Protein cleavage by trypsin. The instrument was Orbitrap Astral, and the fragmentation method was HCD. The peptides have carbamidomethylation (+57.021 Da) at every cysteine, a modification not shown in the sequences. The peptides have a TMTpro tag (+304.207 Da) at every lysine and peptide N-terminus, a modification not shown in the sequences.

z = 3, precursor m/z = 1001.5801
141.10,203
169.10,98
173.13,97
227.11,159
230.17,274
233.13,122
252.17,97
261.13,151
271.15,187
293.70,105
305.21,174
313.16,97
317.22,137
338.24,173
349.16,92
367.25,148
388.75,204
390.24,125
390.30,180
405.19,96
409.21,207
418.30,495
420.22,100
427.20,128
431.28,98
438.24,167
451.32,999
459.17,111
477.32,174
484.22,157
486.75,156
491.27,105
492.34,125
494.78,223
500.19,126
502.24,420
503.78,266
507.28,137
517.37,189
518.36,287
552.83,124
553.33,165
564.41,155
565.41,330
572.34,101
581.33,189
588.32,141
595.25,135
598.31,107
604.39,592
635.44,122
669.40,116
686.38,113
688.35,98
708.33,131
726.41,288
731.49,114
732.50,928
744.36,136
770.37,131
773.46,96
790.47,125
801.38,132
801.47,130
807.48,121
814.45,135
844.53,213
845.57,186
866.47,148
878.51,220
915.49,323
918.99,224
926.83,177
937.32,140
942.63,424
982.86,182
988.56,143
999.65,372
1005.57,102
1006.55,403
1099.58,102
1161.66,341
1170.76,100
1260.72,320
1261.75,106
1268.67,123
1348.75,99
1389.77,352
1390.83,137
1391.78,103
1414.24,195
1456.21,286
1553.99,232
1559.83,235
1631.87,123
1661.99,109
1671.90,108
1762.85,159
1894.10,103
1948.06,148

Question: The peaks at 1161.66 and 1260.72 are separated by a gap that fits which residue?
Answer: With a residue mass of 99.07, valine (V) matches the gap of 99.06.

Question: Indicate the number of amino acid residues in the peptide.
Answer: Residue count: 23.

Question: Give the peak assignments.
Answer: [(451.32, "y1"), (564.41, "y2"), (635.44, "y3"), (732.50, "y4"), (845.57, "y5"), (942.63, "y6"), (999.65, "y7"), (807.48, "y13 2+"), (418.30, "b1"), (517.37, "b2"), (604.39, "b3"), (790.47, "b4"), (1005.57, "b6"), (1161.66, "b8"), (1260.72, "b9"), (1389.77, "b10"), (988.56, "b6-NH3"), (390.30, "a1"), (305.21, "tag ion")]

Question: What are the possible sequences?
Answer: IVSWSQVGVEPSIM(ox)GIGPIPAIK - high, 99%

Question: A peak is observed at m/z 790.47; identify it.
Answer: m/z 790.47 = b4; the first 4 residues (IVSW), charge 1+.

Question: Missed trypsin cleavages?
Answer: Missed sites: 0.